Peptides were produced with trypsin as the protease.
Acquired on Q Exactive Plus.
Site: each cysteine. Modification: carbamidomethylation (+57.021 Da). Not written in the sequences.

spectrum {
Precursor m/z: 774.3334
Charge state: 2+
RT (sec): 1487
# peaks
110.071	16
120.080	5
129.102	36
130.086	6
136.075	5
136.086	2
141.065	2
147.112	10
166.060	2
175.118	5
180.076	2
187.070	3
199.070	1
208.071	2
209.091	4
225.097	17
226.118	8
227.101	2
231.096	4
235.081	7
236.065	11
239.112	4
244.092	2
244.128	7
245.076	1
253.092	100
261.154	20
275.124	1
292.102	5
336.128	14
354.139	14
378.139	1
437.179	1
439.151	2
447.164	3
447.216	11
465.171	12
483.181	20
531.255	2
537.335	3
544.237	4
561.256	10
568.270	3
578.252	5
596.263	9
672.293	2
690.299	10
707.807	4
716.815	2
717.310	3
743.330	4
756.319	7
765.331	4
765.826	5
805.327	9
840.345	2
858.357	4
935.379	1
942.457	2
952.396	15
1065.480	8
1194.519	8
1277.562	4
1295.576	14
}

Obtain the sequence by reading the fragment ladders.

For the precursor at m/z 774.3334 in charge state 2+, the neutral mass is 1546.652 Da.

The y-ion series, read from the C-terminus, with a start of 19.018 (water plus a proton):
y1 147.112: +128.094 = K
y2 261.154: +114.042 = N
y? 447.216: +186.062 = maybe W, or A + D, or E + G; order not shown
y? 561.256: +114.040 = N
y? 690.299: +129.043 = E
y? 805.327: +115.028 = D
y? 952.396: +147.069 = F
y? 1065.480: +113.084 = L/I
y? 1194.519: +129.039 = E
y? 1295.576: +101.057 = T
Gap from the last y ion to MH+: 252.08 = maybe D + H; order not shown

b series from the N-terminal end, starting value H+ (1.007):
b2 253.092: +252.085 = maybe D + H; order not shown
b3 354.139: +101.047 = T
b4 483.181: +129.042 = E
b5 596.263: +113.082 = L/I
b6 743.330: +147.067 = F
b7 858.357: +115.027 = D

Putting the steps together: [252.085 Da]TELFDEN[186.062 Da]NK. This is not a full sequence. L stands for leucine or isoleucine, which have the same mass.

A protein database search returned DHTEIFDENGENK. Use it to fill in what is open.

The gap of 252.085 is DH, calculated 252.086.
The gap of 186.062 is GE, calculated 186.064.
Peptide mass: 1546.654 Da (calculated).

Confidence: secure, 99%
Assigned peaks:
147.112  y1 +K
261.154  y2 +N
447.216  y4 +GE
561.256  y5 +N
690.299  y6 +E
805.327  y7 +D
952.396  y8 +F
1065.480  y9 +I
1194.519  y10 +E
1295.576  y11 +T
716.815  y12^2+ +H
253.092  b2 +DH
354.139  b3 +T
483.181  b4 +E
596.263  b5 +I
743.330  b6 +F
858.357  b7 +D
129.102  y1-H2O
130.086  y1-NH3
244.128  y2-NH3
544.237  y5-NH3
672.293  y6-H2O
1277.562  y11-H2O
707.807  y12-H2O^2+
235.081  b2-H2O
336.128  b3-H2O
465.171  b4-H2O
578.252  b5-H2O
840.345  b7-H2O
225.097  a2
568.270  a5
765.331  p-H2O^2+
187.070  internal GE
231.096  internal TE
239.112  internal HT
244.092  internal EN
245.076  internal DE
110.071  immonium H
120.080  immonium F
765.826  p-H2O^2+ isotope